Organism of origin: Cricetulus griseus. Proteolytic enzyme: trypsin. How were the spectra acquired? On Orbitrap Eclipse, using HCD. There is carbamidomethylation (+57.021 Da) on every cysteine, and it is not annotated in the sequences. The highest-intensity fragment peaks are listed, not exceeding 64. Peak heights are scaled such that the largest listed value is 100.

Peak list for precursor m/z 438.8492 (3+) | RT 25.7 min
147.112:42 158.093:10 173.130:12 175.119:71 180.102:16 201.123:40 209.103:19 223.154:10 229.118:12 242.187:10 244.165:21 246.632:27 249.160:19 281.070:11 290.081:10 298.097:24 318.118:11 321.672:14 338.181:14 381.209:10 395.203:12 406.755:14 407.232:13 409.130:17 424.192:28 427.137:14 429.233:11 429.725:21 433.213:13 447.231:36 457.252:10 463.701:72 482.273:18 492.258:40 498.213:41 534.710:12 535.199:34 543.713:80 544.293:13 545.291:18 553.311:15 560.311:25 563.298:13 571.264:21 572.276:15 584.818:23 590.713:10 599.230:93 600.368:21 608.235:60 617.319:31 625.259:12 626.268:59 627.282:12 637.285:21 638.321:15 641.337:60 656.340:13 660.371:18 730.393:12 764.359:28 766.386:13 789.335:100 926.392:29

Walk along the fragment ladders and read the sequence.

Precursor (3+) at m/z 438.8492: neutral mass 1313.526 Da.

y series, C-terminal end first, starting from the mass of water plus a proton (19.018):
y1 175.119: +156.101 = R
y2 338.181: +163.062 = Y
y3 498.213: +160.032 = C(+57.02)
y4 626.268: +128.055 = Q
y5 789.335: +163.067 = Y
y6 926.392: +137.057 = H
MH+ - last y ion: 388.14 = unidentified residues

What the steps support is {388.14}HYQCYR; they leave the rest open.

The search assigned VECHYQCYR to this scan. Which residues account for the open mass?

Gap 388.14 -> VEC(+57.02) (388.142)
Its calculated mass is 1313.528 Da, and the precursor gives 1313.526.

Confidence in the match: 0.99
Fragment annotation:
  175.119 y1 +R
  338.181 y2 +Y
  498.213 y3 +C
  626.268 y4 +Q
  789.335 y5 +Y
  926.392 y6 +H
  463.701 y6++
  543.713 y7++ +C
  608.235 y8++ +E
  229.118 b2 +VE
  158.093 y1-NH3
  535.199 y7-NH3++
  599.230 y8-H2O++
  201.123 a2
  290.081 internal-EC
  298.097 internal-CH
  409.130 internal-ECH-H2O
  427.137 internal-ECH